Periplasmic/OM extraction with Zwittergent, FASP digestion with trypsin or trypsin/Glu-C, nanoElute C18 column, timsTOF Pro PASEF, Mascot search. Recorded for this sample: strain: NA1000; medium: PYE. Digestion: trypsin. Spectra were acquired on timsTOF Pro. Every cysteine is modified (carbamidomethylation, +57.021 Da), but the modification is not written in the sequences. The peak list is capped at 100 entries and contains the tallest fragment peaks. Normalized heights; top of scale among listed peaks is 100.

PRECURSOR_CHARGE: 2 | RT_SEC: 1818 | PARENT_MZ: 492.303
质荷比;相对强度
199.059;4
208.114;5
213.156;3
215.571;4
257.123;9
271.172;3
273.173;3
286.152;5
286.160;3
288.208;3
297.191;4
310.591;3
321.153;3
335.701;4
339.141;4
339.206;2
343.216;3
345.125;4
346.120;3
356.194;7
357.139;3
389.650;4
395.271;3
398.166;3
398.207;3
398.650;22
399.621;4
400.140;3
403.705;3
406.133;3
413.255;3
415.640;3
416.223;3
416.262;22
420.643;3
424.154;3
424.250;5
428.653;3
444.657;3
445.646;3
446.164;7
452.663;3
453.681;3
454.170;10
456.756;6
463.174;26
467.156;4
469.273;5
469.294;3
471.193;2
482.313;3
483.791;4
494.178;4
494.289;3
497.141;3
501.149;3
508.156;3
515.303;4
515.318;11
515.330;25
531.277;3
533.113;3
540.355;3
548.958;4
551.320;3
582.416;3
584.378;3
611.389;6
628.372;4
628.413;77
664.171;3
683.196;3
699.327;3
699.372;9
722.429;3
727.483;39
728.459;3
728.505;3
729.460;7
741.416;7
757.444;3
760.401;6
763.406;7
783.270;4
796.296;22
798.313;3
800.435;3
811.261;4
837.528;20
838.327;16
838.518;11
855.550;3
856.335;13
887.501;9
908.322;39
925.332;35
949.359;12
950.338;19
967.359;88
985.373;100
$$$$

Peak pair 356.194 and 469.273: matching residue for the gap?
Gap 113.079: leucine or isoleucine (L/I), residue mass 113.084.

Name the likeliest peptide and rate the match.
AGQVLVAGLR [firm]

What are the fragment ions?
- y6, 628.413
- y7, 727.483
- y5, 515.330
- y4, 416.262
- y8-NH3, 838.518
- b3, 257.123
- b4, 356.194
- y6-NH3, 611.389
- b5, 469.273
- parent-NH3^2+, 483.791
- y2, 288.208
- y8, 855.550
- b6-NH3, 551.320
- y2-NH3, 271.172

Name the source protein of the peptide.
histidine kinase (CCNA_01363, A0A0H3C7R0), residues 48 to 57.